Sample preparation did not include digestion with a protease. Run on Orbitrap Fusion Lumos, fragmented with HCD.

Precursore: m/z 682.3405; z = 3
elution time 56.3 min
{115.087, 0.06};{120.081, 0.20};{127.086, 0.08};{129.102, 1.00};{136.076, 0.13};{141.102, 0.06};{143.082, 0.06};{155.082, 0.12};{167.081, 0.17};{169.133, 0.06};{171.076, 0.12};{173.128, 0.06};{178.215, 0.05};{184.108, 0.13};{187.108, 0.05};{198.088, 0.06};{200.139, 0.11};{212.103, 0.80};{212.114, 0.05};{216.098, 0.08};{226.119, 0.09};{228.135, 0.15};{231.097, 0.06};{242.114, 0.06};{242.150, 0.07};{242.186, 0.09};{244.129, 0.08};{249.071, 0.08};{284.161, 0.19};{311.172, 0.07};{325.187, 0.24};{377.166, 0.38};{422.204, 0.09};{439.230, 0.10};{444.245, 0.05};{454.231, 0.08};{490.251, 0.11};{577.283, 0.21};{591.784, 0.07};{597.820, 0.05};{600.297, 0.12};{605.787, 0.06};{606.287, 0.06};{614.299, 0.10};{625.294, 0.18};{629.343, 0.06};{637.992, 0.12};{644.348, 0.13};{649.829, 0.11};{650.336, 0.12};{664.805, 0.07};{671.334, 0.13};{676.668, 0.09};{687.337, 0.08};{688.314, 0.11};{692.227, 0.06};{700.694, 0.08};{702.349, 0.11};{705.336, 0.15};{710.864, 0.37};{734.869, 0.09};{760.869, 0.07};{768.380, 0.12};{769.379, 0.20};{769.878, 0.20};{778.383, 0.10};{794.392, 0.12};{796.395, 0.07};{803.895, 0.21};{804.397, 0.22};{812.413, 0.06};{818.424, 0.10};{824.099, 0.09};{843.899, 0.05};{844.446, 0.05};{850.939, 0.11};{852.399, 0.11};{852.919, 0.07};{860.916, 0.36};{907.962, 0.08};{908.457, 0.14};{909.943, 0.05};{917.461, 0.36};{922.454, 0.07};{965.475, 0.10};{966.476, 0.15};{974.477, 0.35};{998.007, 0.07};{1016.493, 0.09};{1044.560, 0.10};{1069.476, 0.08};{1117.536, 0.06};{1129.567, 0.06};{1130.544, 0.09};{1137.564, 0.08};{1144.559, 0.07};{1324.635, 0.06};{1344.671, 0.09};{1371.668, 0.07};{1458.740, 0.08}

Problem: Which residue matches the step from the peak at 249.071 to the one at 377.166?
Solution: Measured gap 128.095 versus residue mass 128.095: a match to lysine (K).

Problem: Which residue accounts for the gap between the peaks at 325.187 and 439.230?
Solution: Taking the difference yields 114.043, in agreement with asparagine (N), residue mass 114.043.

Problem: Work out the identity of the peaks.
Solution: F immonium = 120.08, a2 = 184.11, int. QS-H2O = 198.09, int. NL-CO = 200.14, b2 = 212.10, int. QS = 216.10, int. NL = 228.14, int. IQ = 242.15, int. LK = 242.19, int. KD = 244.13, y2 = 249.07, b3 = 325.19, y3 = 377.17, b4-NH3 = 422.20, b4 = 439.23, int. SLKD = 444.25, y4 = 490.25, y5 = 577.28, b11-NH3²⁺ = 605.79, b11-NH3²⁺ isotope = 606.29, b11²⁺ = 614.30, b6 = 625.29, p-NH3³⁺ = 676.67, y6-H2O = 687.34, y6-NH3 = 688.31, y12-NH3²⁺ = 702.35, y6 = 705.34, y12²⁺ = 710.86, b13²⁺ = 734.87, y13²⁺ = 768.38, b14-H2O²⁺ = 769.38, b14-NH3²⁺ = 769.88, b14²⁺ = 778.38, y14²⁺ = 803.90, y14²⁺ isotope = 804.40, y7 = 818.42, y15-NH3²⁺ = 852.40, y15²⁺ = 860.92, y16-H2O²⁺ = 908.46, y16²⁺ = 917.46, y17²⁺ = 974.48

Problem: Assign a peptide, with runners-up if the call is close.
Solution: PNLNADQRNGFIQSLKDD
Confidence in the match: 0.99

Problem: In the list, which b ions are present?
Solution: b2, b3, b4, b6, b11, b13 and b14.